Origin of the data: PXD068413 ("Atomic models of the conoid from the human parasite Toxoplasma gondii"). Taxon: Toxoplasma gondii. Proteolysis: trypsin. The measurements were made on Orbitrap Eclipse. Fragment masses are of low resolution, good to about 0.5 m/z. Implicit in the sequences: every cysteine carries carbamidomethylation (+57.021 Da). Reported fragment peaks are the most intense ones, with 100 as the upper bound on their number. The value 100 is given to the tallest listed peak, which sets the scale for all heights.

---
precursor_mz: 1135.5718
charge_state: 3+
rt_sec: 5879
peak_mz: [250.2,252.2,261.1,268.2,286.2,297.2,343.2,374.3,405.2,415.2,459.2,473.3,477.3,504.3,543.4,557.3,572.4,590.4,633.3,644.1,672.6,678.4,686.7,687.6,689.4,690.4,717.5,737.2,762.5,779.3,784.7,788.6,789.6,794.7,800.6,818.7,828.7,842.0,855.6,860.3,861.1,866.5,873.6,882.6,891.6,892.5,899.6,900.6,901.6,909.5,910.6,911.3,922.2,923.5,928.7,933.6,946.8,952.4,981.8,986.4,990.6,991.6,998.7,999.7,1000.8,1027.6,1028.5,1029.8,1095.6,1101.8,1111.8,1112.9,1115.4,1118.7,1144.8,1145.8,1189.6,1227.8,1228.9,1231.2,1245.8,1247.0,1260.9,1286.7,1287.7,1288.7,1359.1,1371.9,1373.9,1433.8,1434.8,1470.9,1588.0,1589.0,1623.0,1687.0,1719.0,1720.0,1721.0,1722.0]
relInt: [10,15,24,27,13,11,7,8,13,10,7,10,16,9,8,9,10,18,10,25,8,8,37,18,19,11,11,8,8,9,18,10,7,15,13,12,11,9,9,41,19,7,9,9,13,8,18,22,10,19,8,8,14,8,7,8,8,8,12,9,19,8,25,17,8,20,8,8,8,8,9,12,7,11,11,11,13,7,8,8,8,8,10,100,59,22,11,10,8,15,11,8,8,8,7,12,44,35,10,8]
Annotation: y4 at 504.3, y5 at 633.3, y6 at 762.5, y7 at 891.6, y8 at 990.6, y9 at 1118.7, y10 at 1189.6, y11 at 1286.7, y11^2 at 644.1, y12 at 1433.8, y12^2 at 717.5, y15 at 1719.0, y15^2 at 860.3, y16^2 at 909.5, y24^2 at 1359.1, b4 at 477.3, b5 at 590.4, b6 at 689.4, b7 at 788.6, b10 at 1144.8, b11 at 1245.8, b12 at 1373.9, b13^2 at 737.2, b14 at 1588.0, b14^2 at 794.7, b15 at 1687.0, b4-H2O at 459.2, b5-H2O at 572.4, b11-H2O at 1227.8, a3 at 286.2, y7-H2O or y23^3 at 873.6, b6 M+1 at 690.4, y7 M+1 at 892.5, y8 M+1 at 991.6, y11 M+1 at 1287.7, y12 M+1 at 1434.8, b14 M+1 at 1589.0, y15 M+1 at 1720.0
Possible peptides:
1) DTPYIVVDKLTQVDVPSTFPAQVEEEEDLK (confidence 0.99)
Theoretical neutral mass: 3403.6923 Da
Share of listed intensity explained: 48%
Bond coverage: 19 of 29
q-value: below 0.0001
Protein match: Uncharacterized protein (TGME49_246720, A0A125YIW9)
Precursor neutral mass: 3403.694 Da
Residues whose order the peaks leave open: D1-Y4, D8-L10, P16-T18, E27-K30